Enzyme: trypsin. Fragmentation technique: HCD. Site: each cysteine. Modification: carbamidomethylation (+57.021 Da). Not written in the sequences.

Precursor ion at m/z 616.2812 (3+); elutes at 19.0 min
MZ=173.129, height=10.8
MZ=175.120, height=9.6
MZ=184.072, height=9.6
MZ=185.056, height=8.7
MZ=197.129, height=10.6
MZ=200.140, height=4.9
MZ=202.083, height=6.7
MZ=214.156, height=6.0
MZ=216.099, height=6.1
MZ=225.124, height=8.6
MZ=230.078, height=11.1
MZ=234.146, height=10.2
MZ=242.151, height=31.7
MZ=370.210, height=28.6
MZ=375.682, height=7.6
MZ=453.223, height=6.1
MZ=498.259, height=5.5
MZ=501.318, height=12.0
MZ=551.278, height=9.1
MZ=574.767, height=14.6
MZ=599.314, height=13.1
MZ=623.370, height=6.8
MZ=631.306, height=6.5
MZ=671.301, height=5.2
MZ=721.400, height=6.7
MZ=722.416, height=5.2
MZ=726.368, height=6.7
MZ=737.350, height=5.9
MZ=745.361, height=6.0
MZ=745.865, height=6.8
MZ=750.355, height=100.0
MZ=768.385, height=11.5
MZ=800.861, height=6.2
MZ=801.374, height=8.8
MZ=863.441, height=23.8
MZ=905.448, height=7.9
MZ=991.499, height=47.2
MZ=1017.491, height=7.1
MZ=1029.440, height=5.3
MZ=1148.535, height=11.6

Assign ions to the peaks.
750.355 y6-H2O | 574.767 y9++ | 1148.535 y9 | 768.385 y6 | 230.078 b2 | 234.146 y2 | 905.448 y7 | 375.682 y6-H2O++ | 745.865 y12++ isotope | 202.083 a2 | 631.306 y10++ | 800.861 y13-NH3++ | 453.223 y7++ | 745.361 y12++

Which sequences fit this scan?
NDQNNINEHYEELSK (confidence 99%)